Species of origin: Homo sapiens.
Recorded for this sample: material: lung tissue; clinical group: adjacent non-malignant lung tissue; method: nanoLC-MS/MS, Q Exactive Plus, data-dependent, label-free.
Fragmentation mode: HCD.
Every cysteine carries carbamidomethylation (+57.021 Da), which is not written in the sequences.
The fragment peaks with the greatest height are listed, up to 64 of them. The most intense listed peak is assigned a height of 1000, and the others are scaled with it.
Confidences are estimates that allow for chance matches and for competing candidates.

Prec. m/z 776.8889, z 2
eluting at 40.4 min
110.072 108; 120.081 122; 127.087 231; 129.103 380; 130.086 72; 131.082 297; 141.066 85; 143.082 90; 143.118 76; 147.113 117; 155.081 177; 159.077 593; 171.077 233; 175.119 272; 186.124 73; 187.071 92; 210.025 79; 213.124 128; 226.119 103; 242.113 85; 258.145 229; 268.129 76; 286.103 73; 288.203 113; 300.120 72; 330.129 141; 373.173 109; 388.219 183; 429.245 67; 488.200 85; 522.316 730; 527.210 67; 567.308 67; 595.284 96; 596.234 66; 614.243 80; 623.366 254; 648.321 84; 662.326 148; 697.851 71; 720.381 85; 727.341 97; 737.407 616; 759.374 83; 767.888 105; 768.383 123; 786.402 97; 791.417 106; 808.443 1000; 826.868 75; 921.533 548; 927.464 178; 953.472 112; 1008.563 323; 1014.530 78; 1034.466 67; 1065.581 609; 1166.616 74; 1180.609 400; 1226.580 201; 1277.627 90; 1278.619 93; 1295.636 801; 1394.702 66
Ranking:
* SAVDN(deam)GSLANTPHLR | 0.99
Share of listed intensity explained: 68% | From protein: Decorin (DCN, P07585) | Location: 258-272 | Protein's organism: Homo sapiens | Neutral mass: 1551.763 Da | Order taken from the database: S1-A2, P12-H13
Fragment matches:
| m/z | ion |
|---|---|
| 110.072 | imm(H) |
| 131.082 | a2 |
| 141.066 | b2-H2O |
| 159.077 | b2 |
| 175.119 | y1 |
| 258.145 | b3 |
| 288.203 | y2 |
| 330.129 | int. VDN(deam) |
| 373.173 | b4 |
| 488.200 | b5 |
| 522.316 | y4 |
| 527.210 | b6-H2O |
| 614.243 | b7-H2O |
| 623.366 | y5 |
| 648.321 | y12²⁺ |
| 697.851 | y13²⁺ |
| 720.381 | y6-NH3 |
| 737.407 | y6 |
| 767.888 | p-H2O²⁺ |
| 768.383 | p-NH3²⁺ |
| 791.417 | y7-NH3 |
| 808.443 | y7 |
| 921.533 | y8 |
| 1008.563 | y9 |
| 1065.581 | y10 |
| 1180.609 | y11 |
| 1277.627 | y12-H2O |
| 1278.619 | y12-NH3 |
| 1295.636 | y12 |
| 1394.702 | y13 |